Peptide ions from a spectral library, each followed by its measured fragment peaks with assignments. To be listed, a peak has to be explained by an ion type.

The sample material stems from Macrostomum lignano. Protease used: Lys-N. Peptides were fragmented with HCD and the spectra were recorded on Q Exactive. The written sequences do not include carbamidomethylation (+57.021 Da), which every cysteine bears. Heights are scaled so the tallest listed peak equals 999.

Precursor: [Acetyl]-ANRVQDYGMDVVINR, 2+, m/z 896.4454
112.088 85 imm R-NH3
114.056 89 b_1
136.076 99 imm Y
175.119 413 y_1
228.098 59 b_2
272.136 196 y_2-NH3
289.162 113 y_2
367.173 146 b_3-NH3
384.200 160 b_3
385.221 79 y_3-NH3
402.246 107 y_3
466.242 125 b_4-NH3
483.268 61 b_4
501.315 74 y_4
600.384 738 y_5
611.327 90 b_5
715.412 59 y_6
726.354 999 b_6
887.440 114 prec-H2O(2+)
887.935 301 prec-NH3(2+)
889.421 78 b_7
903.475 140 y_8
1066.537 676 y_9
1181.562 100 y_10
1192.507 566 b_10
1291.581 120 b_11
1309.623 112 y_11
1390.644 118 b_12
1408.690 98 y_12
1617.775 66 b_14
Confidence: 99%

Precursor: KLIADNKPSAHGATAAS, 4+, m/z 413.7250
101.108 49 a_1
106.050 999 y_1
110.072 273 imm H
159.077 163 y_2-H2O
177.087 68 y_2
185.129 49 internal-IA
199.181 137 internal-LI-CO
224.176 54 b_2-H2O
225.160 88 b_2-NH3
227.176 62 internal-LI
230.114 62 y_3-H2O
242.187 74 b_2
337.260 58 b_3-H2O
355.271 118 b_3
392.556 62 b_11(3+)
393.188 49 internal-PSAH
411.564 121 b_12(3+)
426.308 64 b_4
435.241 62 b_13(3+)
521.245 52 internal-PSAHGA
541.335 132 b_5
693.879 83 b_14-H2O(2+)
Confidence: 99%

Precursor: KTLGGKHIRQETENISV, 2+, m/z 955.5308
110.072 70 imm H
200.140 82 internal-NI-CO
205.119 94 y_2
228.135 79 internal-NI
585.373 244 b_6
624.865 64 b_11(2+)
704.422 82 b_7-H2O
739.908 218 b_13(2+)
787.925 98 b_14-H2O(2+)
788.420 195 b_14-NH3(2+)
796.930 999 b_14(2+)
835.520 92 b_8
840.957 71 y_15(2+)
844.468 132 b_15-H2O(2+)
844.963 210 b_15-NH3(2+)
853.472 877 b_15(2+)
887.982 173 b_16-H2O(2+)
891.479 98 y_16(2+)
896.988 340 b_16(2+)
946.524 262 prec-H2O(2+)
947.020 467 prec-NH3(2+)
1075.541 123 y_9
1188.623 91 y_10
1248.721 67 b_11
1325.683 224 y_11
1567.822 82 y_14
Confidence: 99%

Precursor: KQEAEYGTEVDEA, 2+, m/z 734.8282
102.056 627 imm E
136.076 339 imm Y
201.087 969 y_2-H2O
215.103 256 internal-VD
217.082 554 internal-DE-CO
219.098 154 y_2
231.098 116 internal-TE
240.135 123 b_2-NH3
245.077 999 internal-DE
316.114 168 y_3-H2O
326.135 139 internal-EVD-H2O
334.124 122 y_3
344.146 145 internal-EVD
386.204 116 b_3
457.241 124 b_4
509.728 188 b_9-H2O(2+)
586.284 331 b_5
749.344 206 b_6
806.370 125 b_7
889.407 182 b_8-H2O
907.417 164 b_8
1018.450 126 b_9-H2O
1036.460 432 b_9
1135.530 130 b_10
1250.555 164 b_11
Confidence: 99%

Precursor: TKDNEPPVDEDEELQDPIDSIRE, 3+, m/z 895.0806
102.056 55 imm E
197.129 46 internal-PV
230.150 45 b_2
242.150 61 internal-LQ
244.093 80 internal-NE
245.077 104 internal-DE
294.182 55 internal-PPV
304.162 125 y_2
326.171 51 internal-DPI
357.177 52 internal-LQD
359.120 56 internal-DNE
374.120 62 internal-EDE
409.209 116 internal-PPVD
415.225 142 y_7(2+)
504.278 271 y_4
570.253 61 b_5-H2O
571.236 60 b_5-NH3
588.263 237 b_5
619.306 235 y_5
653.279 119 internal-PPVDED
685.322 48 b_6
732.390 76 y_6
829.443 999 y_7
881.438 112 b_8
944.470 309 y_8
996.463 52 b_9
1048.488 68 y_18(2+)
1055.505 83 y_9-NH3
1072.528 176 y_9
1185.613 73 y_10
1498.620 49 b_13
Confidence: 99%